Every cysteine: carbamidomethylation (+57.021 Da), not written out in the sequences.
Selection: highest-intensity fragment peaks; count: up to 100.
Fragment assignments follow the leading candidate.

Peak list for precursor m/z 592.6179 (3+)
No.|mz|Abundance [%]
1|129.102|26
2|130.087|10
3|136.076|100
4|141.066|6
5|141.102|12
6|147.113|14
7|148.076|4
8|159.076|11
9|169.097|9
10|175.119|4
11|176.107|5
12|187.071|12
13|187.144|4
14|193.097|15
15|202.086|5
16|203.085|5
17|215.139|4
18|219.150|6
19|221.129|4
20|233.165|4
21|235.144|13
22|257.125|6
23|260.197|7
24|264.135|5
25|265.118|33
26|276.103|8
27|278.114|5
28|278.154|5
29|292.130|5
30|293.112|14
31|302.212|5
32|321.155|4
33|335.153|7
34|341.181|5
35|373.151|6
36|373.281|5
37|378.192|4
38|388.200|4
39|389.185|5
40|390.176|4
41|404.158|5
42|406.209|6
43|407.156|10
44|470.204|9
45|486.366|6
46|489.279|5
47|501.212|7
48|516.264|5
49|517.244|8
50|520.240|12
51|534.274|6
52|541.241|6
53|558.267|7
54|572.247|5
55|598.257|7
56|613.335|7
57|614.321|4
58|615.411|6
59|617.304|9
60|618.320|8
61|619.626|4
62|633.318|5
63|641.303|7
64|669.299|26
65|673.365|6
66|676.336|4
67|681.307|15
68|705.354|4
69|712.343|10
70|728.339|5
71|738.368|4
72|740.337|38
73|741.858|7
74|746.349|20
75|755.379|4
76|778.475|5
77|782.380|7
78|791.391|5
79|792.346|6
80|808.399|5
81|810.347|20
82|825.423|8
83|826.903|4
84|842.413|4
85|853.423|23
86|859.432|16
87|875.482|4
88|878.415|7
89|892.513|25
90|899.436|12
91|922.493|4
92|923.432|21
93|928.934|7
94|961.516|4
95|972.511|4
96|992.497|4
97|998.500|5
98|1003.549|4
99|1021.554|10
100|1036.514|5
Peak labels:
147.11	y1 +K
278.15	y2 +M
406.21	y3 +Q
534.27	y4 +Q
681.31	y5 +M[+15.9949]
810.35	y6 +E
923.43	y7 +L
1036.51	y8 +L
169.10	b2 +AP
541.24	b5 +PGW[+31.9898]
669.30	b6 +Q
740.34	b7 +A
853.42	b8 +L
129.10	y1-18
130.09	y1-17
388.20	y3-18
389.19	y3-17
517.24	y4-17
617.30	y5-64
746.35	y6-64
792.35	y6-18
859.43	y7-64
141.10	a2
641.30	a6
712.34	a7
825.42	a8
373.15	internal PGW[+31.9898]
404.16	internal GW[+31.9898]Q
470.20	internal PPGW[+31.9898]
501.21	internal PGW[+31.9898]Q
572.25	internal PGW[+31.9898]QA
Top hit: APPGW[+31.9898]QALLEM[+15.9949]QQMK, probability 85%
Modified residues: dioxidation on W5 and oxidation on M11
Molecular formula: C77H122N20O24S2
Precursor error: -3.6 ppm
Share of listed intensity explained: 40%
Bond coverage: 11 of 14
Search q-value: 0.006
Stretches of unproven order: A1-P2, P3-W5

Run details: Derived from Ursus arctos arctos. Protease for the digest: trypsin. The mass spectrometer used was Q Exactive HF, with HCD as the fragmentation method.